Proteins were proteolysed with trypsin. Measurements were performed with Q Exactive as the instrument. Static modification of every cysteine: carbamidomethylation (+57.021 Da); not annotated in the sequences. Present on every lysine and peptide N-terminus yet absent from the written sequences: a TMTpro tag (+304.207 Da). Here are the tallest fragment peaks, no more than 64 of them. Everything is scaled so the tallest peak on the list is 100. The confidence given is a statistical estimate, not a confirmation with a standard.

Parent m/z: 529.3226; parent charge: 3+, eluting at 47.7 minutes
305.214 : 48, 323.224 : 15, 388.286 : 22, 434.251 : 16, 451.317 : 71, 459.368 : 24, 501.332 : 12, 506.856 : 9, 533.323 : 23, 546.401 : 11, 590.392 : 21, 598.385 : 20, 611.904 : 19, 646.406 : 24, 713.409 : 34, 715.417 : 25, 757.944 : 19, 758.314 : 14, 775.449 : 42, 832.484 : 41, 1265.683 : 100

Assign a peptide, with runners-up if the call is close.
EVLEGFRK (high)

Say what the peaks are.
305.214 [whole tag], 434.251 [b1], 451.317 [y1], 533.323 [b2], 590.392 [y2-NH3], 646.406 [b3], 775.449 [b4]

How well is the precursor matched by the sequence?
Taking 529.3234 as the calculated m/z, the error equals -1.6 ppm.

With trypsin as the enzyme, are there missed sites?
1, on the C-terminal side of R7.